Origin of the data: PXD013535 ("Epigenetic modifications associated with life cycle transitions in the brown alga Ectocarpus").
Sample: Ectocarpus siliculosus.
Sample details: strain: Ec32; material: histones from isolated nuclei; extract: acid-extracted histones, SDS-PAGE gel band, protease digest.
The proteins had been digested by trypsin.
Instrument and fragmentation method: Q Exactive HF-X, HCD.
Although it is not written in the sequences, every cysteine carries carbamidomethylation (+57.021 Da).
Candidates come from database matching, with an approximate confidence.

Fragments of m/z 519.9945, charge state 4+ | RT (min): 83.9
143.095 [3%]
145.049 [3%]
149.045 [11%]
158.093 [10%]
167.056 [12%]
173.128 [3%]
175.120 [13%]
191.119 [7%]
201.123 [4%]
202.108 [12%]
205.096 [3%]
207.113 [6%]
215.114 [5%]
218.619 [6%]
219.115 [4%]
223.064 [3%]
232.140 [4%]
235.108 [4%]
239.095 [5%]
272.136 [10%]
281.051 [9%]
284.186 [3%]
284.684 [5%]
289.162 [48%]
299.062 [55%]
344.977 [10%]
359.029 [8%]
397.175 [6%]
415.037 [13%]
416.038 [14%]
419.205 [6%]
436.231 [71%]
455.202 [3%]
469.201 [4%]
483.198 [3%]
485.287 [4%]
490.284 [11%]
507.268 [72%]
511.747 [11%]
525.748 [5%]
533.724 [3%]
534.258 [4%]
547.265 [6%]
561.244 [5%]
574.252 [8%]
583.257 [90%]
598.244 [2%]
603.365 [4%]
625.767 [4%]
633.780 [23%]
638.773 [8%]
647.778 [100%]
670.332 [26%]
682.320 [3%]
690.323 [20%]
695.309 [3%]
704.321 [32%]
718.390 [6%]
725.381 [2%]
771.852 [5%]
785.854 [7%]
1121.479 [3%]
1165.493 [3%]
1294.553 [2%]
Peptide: VTTAGPIDGSIDELYAFGGR with a calcium ion in place of two protons (+37.947 Da) (unlocalised)
How sure: 40%
Precursor neutral mass: 2075.949 Da
Peaks accounted for: 158.093 y1-NH3, 173.128 a2, 175.120 y1, 201.123 b2, 215.114 y2-NH3, 218.619 y4²⁺, 232.140 y2, 272.136 y3-NH3, 289.162 y3, 419.205 y4-NH3, 436.231 y4, 507.268 y5, 670.332 y6, 1294.553 b13